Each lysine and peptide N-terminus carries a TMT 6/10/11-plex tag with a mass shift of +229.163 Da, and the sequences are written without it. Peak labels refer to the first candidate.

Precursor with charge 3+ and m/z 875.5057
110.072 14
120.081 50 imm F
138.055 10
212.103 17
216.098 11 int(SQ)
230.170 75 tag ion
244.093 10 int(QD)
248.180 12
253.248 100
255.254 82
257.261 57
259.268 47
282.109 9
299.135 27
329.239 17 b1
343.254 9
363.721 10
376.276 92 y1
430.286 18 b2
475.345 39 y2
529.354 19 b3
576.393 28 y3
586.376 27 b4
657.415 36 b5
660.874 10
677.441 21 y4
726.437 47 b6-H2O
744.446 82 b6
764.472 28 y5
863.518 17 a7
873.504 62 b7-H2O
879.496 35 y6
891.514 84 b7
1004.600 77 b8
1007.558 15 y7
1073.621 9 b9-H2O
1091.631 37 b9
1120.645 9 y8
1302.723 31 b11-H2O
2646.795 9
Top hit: VTVGASFLSQTIALQDSTTVK [0.99]
Modified residues: only the fixed ones
Molecular formula: C111[13C]8H200N26[15N]2O37
Calculated monoisotopic mass: 2623.4838 Da
Precursor error: +4.4 ppm
Intensity explained: 70%
Bond coverage: 17 of 20
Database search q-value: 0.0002
Residues whose order the peaks leave open: Q10-A13

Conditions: Taxon: Lathyrus oleraceus subsp. oleraceus. Sample conditions: material: seed protein isolate. Cleaved with trypsin. Acquisition was done on Q Exactive.